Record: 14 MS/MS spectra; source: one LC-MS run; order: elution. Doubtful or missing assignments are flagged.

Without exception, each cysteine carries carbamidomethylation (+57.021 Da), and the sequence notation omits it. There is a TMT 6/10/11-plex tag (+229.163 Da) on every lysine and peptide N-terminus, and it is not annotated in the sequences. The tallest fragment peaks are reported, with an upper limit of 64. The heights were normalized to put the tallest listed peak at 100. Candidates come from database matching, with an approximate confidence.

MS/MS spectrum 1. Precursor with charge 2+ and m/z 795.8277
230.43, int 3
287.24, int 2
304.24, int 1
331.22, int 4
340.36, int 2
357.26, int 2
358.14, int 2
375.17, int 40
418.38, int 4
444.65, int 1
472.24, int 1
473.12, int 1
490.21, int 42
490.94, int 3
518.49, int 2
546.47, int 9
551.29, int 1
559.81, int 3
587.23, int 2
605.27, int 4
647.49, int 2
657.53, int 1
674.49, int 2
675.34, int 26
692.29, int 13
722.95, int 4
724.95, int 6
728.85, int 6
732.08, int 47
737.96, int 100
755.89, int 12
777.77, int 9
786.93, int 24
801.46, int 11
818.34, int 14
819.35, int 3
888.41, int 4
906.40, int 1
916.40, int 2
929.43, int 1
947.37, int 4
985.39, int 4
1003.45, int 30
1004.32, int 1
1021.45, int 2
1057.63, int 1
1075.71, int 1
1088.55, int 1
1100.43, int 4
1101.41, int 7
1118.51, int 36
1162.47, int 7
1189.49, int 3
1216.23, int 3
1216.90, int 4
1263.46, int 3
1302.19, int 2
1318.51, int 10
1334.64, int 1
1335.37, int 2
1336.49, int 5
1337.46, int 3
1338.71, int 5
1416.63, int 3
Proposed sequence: TSQEGS[+79.9663]SDDAER
Match confidence: 0.55
Close rivals: TSQEGSS[+79.9663]DDAER, 0.45
The site of the modification is ambiguous.
Annotation, taking the likeliest candidate: y2-NH3+ 287.24 | y2+ 304.24 | b1+ 331.22 | y3+ 375.17 | b2+ 418.38 | y4+ 490.21 | b3+ 546.47 | y5+ 605.27 | a4+ 647.49 | b4+ 675.34 | y6+ 692.29 | p-H2O++ 786.93 | b6-H3PO4+ 801.46 | y8-H3PO4+ 818.34 | y8-H3PO4+ 13C 819.35 | b7-H3PO4+ 888.41 | y8+ 916.40 | y9-H3PO4+ 947.37 | b8-H3PO4+ 1003.45 | b8-H3PO4+ 13C 1004.32 | b8+ 1101.41 | b9-H3PO4+ 1118.51 | y11-H3PO4+ 1162.47 | b10-H3PO4+ 1189.49 | b11-H3PO4+ 1318.51 | b11+ 1416.63

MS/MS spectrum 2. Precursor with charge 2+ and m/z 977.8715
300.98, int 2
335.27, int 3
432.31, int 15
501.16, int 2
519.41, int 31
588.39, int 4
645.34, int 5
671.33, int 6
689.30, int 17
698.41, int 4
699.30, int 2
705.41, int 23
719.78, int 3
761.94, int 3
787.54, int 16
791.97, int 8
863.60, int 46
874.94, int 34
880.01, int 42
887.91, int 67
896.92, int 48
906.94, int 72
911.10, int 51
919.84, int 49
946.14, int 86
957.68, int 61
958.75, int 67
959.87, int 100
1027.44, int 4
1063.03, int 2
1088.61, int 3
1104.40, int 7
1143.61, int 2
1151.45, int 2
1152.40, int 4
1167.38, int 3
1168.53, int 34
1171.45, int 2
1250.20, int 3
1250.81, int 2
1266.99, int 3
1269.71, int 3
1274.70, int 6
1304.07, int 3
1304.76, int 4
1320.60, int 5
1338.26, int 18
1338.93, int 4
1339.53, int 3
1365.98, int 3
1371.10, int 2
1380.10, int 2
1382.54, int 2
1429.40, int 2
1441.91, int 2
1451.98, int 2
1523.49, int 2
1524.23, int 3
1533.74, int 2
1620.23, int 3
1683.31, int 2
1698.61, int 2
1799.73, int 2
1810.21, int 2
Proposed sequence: SDASDM[+15.9949]NSDTS[+79.9663]PSCR
Match confidence: 0.85
Close rivals: SDASDM[+15.9949]NSDTSPS[+79.9663]CR, 0.05
The site of the modification is ambiguous.
Annotation, taking the likeliest candidate: y2+ 335.27 | b2+ 432.31 | y4+ 519.41 | y5-H3PO4+ 588.39 | y6-H3PO4+ 689.30 | b5+ 705.41 | y6+ 787.54 | b9-NH3+ 1151.45 | y10-H3PO4+ 1152.40 | b9+ 1168.53 | b10+ 1269.71 | b12+ 1533.74

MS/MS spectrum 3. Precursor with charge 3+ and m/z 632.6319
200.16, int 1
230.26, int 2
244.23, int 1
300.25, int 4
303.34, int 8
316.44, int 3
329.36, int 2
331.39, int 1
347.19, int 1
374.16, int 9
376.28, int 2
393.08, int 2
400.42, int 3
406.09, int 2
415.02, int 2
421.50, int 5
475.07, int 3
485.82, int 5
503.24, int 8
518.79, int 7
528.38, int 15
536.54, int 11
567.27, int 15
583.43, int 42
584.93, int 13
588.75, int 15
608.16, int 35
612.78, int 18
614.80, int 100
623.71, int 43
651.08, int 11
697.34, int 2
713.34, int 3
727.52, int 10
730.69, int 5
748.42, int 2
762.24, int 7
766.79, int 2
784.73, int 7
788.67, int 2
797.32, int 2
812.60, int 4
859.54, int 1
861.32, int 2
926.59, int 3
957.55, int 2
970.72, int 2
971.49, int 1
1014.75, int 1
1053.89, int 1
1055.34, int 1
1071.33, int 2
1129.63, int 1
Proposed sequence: AVQAQGGES[+79.9663]QQEAQR
Match confidence: 0.99
Close rivals: nothing close
Annotation: y2+ 303.34 | y5++ 316.44 | y3+ 374.16 | b2+ 400.42 | y7-H3PO4++ 415.02 | b7++ 421.50 | b8++ 485.82 | y4+ 503.24 | b3+ or y8++ 528.38 | y10-H3PO4++ 536.54 | b11++ 697.34 | b5+ 727.52 | b13-H3PO4++ 748.42 | b12++ 762.24 | b6+ 784.73 | b14-H3PO4++ 812.60 | b14++ 861.32 | y7+ 926.59 | y8-H3PO4+ 957.55

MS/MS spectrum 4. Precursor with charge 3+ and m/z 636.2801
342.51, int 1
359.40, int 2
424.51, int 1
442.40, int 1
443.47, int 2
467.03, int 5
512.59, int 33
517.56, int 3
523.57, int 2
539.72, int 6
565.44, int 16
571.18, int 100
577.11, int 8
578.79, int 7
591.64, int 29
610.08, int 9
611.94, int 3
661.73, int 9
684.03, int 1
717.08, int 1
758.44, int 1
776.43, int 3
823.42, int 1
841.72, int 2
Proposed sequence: SGS[+79.9663]S[+79.9663]PGLRDGSGTPSR
Match confidence: 0.45
Close rivals: S[+79.9663]GSS[+79.9663]PGLRDGSGTPSR, 0.40
The site of the modification is ambiguous.
Annotation, taking the likeliest candidate: y9++ 467.03 | y12-H2O++ 591.64 | y7+ 661.73 | y8+ 776.43

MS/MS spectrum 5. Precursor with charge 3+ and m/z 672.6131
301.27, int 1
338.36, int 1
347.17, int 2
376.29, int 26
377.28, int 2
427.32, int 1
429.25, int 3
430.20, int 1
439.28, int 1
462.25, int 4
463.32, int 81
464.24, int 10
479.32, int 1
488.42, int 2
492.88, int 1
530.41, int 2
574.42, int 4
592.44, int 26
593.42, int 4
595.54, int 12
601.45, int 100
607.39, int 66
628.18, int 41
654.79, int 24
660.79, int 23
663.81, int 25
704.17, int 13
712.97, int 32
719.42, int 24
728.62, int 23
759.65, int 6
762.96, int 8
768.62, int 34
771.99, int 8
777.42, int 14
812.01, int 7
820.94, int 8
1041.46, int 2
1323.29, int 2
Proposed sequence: AQTNDS[+79.9663]DS[+79.9663]DTESK
Match confidence: 0.85
Close rivals: AQTNDS[+79.9663]DSDT[+79.9663]ESK, 0.05
The site of the modification is ambiguous.
Annotation, taking the likeliest candidate: b1+ 301.27 | y1+ 376.29 | y1+ 13C 377.28 | b2+ 429.25 | y2+ 463.32 | y2+ 13C 464.24 | b3+ 530.41 | y3-H2O+ 574.42 | y3+ 592.44 | y3+ 13C 593.42 | b10-H3PO4++ 663.81 | b10++ 712.97 | b11-H3PO4++ 728.62 | b5+ 759.65 | b11-H2O++ 768.62 | b12-H3PO4++ 771.99 | b11++ 777.42 | b12-H2O++ 812.01 | b12++ 820.94 | b7+ 1041.46

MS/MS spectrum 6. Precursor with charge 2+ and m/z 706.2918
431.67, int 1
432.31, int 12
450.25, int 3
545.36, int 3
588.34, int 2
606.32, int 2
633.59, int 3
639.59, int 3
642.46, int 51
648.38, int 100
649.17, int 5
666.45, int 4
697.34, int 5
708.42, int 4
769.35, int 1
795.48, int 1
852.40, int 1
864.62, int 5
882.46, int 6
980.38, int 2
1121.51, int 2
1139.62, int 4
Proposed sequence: SDLYSS[+79.9663]CDR
Match confidence: 0.90
Close rivals: SDLYS[+79.9663]SCDR, 0.10
The site of the modification is ambiguous.
Annotation, taking the likeliest candidate: b2+ 432.31 | y3+ 450.25 | b3+ 545.36 | y5-H3PO4+ 606.32 | p-H2O++ 697.34 | b4+ 708.42 | y6-H3PO4+ 769.35 | b5+ 795.48 | b6-H3PO4+ 864.62 | y7-H3PO4+ 882.46 | y7+ 980.38 | b8-H3PO4+ 1139.62

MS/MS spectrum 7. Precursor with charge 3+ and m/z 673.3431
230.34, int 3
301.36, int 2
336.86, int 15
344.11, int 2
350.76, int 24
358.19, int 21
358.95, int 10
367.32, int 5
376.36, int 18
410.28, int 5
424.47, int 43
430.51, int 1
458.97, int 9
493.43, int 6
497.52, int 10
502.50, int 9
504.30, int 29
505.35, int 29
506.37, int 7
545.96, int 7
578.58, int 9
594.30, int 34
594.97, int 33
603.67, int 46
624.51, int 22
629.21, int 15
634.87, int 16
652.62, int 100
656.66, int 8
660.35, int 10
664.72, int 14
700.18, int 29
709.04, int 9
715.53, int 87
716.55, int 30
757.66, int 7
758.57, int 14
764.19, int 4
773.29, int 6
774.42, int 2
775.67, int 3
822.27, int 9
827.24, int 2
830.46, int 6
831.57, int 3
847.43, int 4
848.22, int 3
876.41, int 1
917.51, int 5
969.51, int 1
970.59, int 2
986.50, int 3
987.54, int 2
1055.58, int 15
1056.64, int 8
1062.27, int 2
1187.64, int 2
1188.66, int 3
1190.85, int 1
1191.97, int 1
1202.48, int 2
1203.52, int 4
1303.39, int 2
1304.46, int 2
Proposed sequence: HHPVFSS[+79.9663]SDPLEK
Match confidence: 0.80
Close rivals: HHPVFS[+79.9663]SSDPLEK, 0.10; HHPVFSSS[+79.9663]DPLEK, 0.05
The site of the modification is ambiguous.
Annotation, taking the likeliest candidate: b4++ 350.76 | y4++ or y1-H2O+ 358.19 | b1+ 367.32 | y1+ 376.36 | b5++ 424.47 | b6-H2O++ 458.97 | b7-H3PO4++ 502.50 | b2+ 504.30 | y2+ 505.35 | y2+ 13C 506.37 | b8-H3PO4++ 545.96 | b8++ 594.30 | b9-H3PO4++ 603.67 | b9++ 652.62 | y4+ 715.53 | y4+ 13C 716.55 | b12++ 822.27 | y5+ 830.46 | y5+ 13C 831.57 | b5+ 847.43 | y6+ 917.51 | y7-H3PO4+ 986.50 | y7-H3PO4+ 13C 987.54 | b8+ 1188.66

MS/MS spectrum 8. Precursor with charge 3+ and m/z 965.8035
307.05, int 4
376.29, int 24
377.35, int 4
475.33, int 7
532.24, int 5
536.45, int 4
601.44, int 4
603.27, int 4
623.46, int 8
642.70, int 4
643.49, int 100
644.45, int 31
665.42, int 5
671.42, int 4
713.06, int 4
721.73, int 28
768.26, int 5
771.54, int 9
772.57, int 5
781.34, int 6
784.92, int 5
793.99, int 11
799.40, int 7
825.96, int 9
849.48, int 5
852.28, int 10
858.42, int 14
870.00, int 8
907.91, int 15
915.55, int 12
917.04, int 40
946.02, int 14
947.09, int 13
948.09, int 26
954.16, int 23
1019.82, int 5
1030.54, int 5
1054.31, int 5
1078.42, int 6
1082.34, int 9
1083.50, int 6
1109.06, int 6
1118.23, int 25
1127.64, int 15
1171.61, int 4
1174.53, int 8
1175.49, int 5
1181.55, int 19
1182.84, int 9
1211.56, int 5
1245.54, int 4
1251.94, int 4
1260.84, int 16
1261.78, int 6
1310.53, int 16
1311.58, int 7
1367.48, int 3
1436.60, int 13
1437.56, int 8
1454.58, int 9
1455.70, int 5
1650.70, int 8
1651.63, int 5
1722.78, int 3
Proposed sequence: ACAS[+79.9663]PSAQVEGSPVAGSDGSQPAVK
Match confidence: 0.85
Close rivals: ACASPS[+79.9663]AQVEGSPVAGSDGSQPAVK, 0.10
The site of the modification is ambiguous.
Annotation, taking the likeliest candidate: y1+ 376.29 | y1+ 13C 377.35 | y2+ 475.33 | b3+ 532.24 | b4-H3PO4+ 601.44 | y11++ 623.46 | y4+ 643.49 | y4+ 13C 644.45 | y13++ 721.73 | y5+ 771.54 | y5+ 13C 772.57 | b14++ 825.96 | b15-H2O++ 852.28 | y6+ 858.42 | y17++ 907.91 | y7+ 915.55 | b7+ 954.16 | y8+ 1030.54 | b8+ 1082.34 | b21-H2O++ 1118.23 | y10+ 1174.53 | b9+ 1181.55 | y22++ 1182.84 | y11+ 1245.54 | b24++ 1260.84 | b10+ 1310.53 | b10+ 13C 1311.58 | b11+ 1367.48 | b12-H2O+ 1436.60 | b12-H2O+ 13C 1437.56 | b12+ 1454.58 | b12+ 13C 1455.70 | b14+ 1650.70 | b14+ 13C 1651.63

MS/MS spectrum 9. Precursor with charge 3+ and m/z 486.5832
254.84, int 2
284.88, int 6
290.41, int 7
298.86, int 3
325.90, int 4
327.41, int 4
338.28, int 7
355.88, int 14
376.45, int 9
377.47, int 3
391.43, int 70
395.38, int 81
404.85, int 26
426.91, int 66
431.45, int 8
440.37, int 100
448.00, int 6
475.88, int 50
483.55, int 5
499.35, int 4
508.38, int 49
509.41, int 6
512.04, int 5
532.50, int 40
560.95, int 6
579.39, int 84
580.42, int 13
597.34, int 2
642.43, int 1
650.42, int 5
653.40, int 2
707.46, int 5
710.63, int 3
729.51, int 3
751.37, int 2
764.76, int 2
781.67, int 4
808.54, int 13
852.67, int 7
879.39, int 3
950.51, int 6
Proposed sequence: SLS[+79.9663]PGGAALGYR
Match confidence: 0.70
Close rivals: S[+79.9663]LSPGGAALGYR, 0.30
The site of the modification is ambiguous.
Annotation, taking the likeliest candidate: y4++ 254.84 | y6++ 325.90 | y2+ 338.28 | b6-H3PO4++ 355.88 | b5++ 376.45 | b7-H3PO4++ 391.43 | y3+ 395.38 | b6++ 404.85 | b8-H3PO4++ 426.91 | y9++ or b7-H2O++ 431.45 | b7++ 440.37 | b8++ 475.88 | b9-H3PO4++ 483.55 | b3-H3PO4+ 499.35 | y4+ 508.38 | y4+ 13C 509.41 | b10-H3PO4++ 512.04 | b9++ 532.50 | b10++ 560.95 | y5+ 579.39 | y5+ 13C 580.42 | b3+ 597.34 | y6+ 650.42 | b5-H3PO4+ 653.40 | y7+ 707.46 | b6-H3PO4+ 710.63 | b5+ 751.37 | b6+ 808.54 | b8-H3PO4+ 852.67 | b7+ 879.39 | b8+ 950.51

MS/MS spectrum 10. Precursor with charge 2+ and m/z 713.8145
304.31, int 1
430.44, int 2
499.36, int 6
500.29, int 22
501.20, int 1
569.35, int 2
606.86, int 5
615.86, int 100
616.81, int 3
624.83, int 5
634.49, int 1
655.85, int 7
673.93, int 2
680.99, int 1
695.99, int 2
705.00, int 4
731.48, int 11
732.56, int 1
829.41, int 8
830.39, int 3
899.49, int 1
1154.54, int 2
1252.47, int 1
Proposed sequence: SLS[+79.9663]YS[+79.9663]PVER
Match confidence: 0.60
Close rivals: S[+79.9663]LSYS[+79.9663]PVER, 0.35
The site of the modification is ambiguous.
Annotation, taking the likeliest candidate: y2+ 304.31 | b2+ 430.44 | b3-H3PO4+ 499.36 | y4+ 500.29 | y4+ 13C 501.20 | p-H2O++ 705.00 | b5-H3PO4+ 829.41 | y7-H3PO4+ 899.49 | b8-H3PO4+ 1154.54 | b8+ 1252.47

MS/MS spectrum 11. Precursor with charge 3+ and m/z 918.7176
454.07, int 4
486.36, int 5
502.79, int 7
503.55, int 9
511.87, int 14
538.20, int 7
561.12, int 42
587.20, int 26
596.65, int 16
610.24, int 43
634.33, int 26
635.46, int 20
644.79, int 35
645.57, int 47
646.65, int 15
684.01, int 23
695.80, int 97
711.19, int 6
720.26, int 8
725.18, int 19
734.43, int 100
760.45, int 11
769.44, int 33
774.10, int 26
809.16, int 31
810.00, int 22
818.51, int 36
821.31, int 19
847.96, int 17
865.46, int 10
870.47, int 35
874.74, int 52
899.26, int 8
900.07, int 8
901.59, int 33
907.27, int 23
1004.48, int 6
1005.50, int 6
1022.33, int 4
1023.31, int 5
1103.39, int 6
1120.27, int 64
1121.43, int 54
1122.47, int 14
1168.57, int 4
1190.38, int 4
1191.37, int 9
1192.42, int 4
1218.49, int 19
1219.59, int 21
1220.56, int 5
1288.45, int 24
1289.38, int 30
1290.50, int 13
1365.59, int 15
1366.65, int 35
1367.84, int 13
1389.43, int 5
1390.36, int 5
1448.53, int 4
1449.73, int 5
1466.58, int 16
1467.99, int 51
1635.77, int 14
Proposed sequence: ETSSPGTDDVFTPAPSDS[+79.9663]PS[+79.9663]SQR
Match confidence: 0.35
Close rivals: ETSSPGTDDVFTPAPSDS[+79.9663]PSS[+79.9663]QR, 0.25; ETSSPGTDDVFTPAPSDSPS[+79.9663]S[+79.9663]QR, 0.25
The site of the modification is ambiguous.
Annotation, taking the likeliest candidate: b8++ 502.79 | y9-H3PO4++ 511.87 | b4+ 634.33 | y11++ 644.79 | y13-H3PO4++ 720.26 | b14-H2O++ 809.16 | y14++ 818.51 | y6+ 821.31 | b8+ 1004.48 | y9-H3PO4+ 1022.33 | y8+ 1023.31 | y9-NH3+ 1103.39 | y9+ 1120.27 | y9+ 13C 1121.43 | y11-H3PO4+ 1190.38 | y10+ 1191.37 | y10+ 13C 1192.42 | b10+ 1218.49 | y11+ 1288.45 | b11+ 1365.59 | y12+ 1389.43 | y12+ 13C 1390.36 | b12-H2O+ 1448.53 | b12+ 1466.58 | y14+ 1635.77

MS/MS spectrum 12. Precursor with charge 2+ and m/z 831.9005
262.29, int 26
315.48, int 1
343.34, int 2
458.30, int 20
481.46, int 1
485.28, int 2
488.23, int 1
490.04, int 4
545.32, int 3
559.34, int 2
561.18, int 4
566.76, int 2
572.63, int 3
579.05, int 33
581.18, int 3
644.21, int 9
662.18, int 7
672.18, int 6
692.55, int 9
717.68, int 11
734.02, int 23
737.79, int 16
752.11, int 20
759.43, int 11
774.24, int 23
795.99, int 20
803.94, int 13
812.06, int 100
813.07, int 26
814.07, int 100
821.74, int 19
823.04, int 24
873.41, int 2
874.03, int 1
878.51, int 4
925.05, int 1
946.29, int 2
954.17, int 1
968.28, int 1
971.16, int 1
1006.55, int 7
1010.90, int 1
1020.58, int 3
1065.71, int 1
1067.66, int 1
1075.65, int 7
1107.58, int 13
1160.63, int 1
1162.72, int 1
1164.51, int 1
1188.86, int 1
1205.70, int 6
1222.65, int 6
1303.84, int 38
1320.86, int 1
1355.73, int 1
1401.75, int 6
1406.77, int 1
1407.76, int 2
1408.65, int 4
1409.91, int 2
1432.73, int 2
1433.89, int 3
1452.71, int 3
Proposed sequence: IDSFSVQS[+79.9663]LDSR
Match confidence: 0.99
Close rivals: nothing close
Annotation: y2+ 262.29 | b1+ 343.34 | b2+ 458.30 | b3+ 545.32 | y5-H3PO4+ 559.34 | b4+ 692.55 | p-H2O++ 823.04 | y8-H3PO4+ 873.41 | b6+ 878.51 | b7+ 1006.55 | y9-H3PO4+ 1020.58 | b8-H3PO4+ 1075.65 | y10-H3PO4+ 1107.58 | b9-H3PO4+ 1188.86 | y10+ 1205.70 | y11-H3PO4+ 1222.65 | b10-H3PO4+ 1303.84 | b10+ 1401.75

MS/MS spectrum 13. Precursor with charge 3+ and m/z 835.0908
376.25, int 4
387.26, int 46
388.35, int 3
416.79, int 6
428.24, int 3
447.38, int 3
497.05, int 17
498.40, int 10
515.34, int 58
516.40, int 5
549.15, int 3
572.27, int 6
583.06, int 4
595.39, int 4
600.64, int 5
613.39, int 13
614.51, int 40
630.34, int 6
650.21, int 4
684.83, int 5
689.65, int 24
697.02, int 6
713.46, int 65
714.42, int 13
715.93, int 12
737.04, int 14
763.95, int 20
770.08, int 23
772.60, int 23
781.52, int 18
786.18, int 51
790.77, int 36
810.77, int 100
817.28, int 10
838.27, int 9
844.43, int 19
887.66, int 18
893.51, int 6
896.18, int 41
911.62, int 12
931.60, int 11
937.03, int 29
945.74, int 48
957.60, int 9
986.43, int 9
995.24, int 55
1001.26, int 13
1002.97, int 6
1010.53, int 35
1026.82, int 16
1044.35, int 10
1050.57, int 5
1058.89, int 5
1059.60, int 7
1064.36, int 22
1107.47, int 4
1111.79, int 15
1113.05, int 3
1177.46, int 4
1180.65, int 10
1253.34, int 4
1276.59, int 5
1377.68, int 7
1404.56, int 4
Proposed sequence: QQNLPTVTS[+79.9663]PGNLMVVQPDR
Match confidence: 0.95
Close rivals: nothing close
Annotation: y3+ 387.26 | y3+ 13C 388.35 | y4-NH3+ 498.40 | y4+ 515.34 | y4+ 13C 516.40 | a3+ 572.27 | y11++ 613.39 | y5+ 614.51 | y12++ 697.02 | y6+ or b4+ 713.46 | b13-H3PO4++ 781.52 | b5+ 810.77 | y7+ 844.43 | b6-H2O+ 893.51 | y16++ or b14++ 896.18 | b6+ 911.62 | b15++ 945.74 | y8+ 957.60 | b16++ 995.24 | b7+ 1010.53 | b8+ 1111.79 | b9-H3PO4+ 1180.65

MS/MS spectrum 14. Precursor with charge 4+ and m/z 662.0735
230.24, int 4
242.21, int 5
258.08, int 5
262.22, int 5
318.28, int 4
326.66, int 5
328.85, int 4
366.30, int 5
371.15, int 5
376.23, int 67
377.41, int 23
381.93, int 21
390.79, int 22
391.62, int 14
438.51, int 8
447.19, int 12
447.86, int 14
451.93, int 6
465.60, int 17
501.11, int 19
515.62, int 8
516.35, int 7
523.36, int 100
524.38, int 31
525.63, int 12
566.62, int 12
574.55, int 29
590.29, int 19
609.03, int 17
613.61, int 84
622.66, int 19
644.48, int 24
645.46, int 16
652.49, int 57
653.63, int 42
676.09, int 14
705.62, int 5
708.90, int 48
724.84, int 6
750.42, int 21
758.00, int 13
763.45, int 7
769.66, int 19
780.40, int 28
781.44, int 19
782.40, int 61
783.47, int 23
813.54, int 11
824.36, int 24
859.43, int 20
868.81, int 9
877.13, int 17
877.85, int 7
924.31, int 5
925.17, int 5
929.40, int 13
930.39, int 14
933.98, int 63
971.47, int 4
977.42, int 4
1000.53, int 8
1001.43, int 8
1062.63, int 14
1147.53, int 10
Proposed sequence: ATS[+79.9663]NVFAM[+15.9949]FDQSQIQEFK
Match confidence: 0.75
Close rivals: AT[+79.9663]SNVFAM[+15.9949]FDQSQIQEFK, 0.20
The site of the modification is ambiguous.
Annotation, taking the likeliest candidate: y2++ 262.22 | y3++ 326.66 | y1+ 376.23 | y1+ 13C 377.41 | y4++ 390.79 | y5++ 447.19 | y2+ 523.36 | y2+ 13C 524.38 | y3+ 652.49 | b10++ 705.62 | y4-NH3+ 763.45 | b11++ 769.66 | y4+ 780.40 | b5+ 782.40 | b5+ 13C 783.47 | b13++ 877.13 | b6+ 929.40 | b7+ 1000.53 | b8+ 1147.53

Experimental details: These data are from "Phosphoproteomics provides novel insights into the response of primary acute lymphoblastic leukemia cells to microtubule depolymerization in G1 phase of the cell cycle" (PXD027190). The biological source of the sample is Homo sapiens. The study asks which protein expression and phosphorylation changes follow microtubule depolymerization by vincristine in G1-phase primary acute lymphoblastic leukemia cells. Elutriated G1 cells were treated with vehicle or vincristine for 12 h, with or without palbociclib pretreatment to block death induction, in biological triplicate and measured by TMT-multiplexed phosphoproteomics and total proteomics. Sample conditions: strain: ALL-5 primary acute lymphoblastic leukemia cells; material: cells (G1 phase, elutriated); health: acute lymphoblastic leukemia; medium: Iscove's Modified Dulbecco's Medium with supplements; extract: phosphopeptide enriched (TiO2 and Fe-NTA). The protease used was trypsin. The measurements were made on Orbitrap Fusion Lumos. Fragment m/z values are accurate only to about 0.5.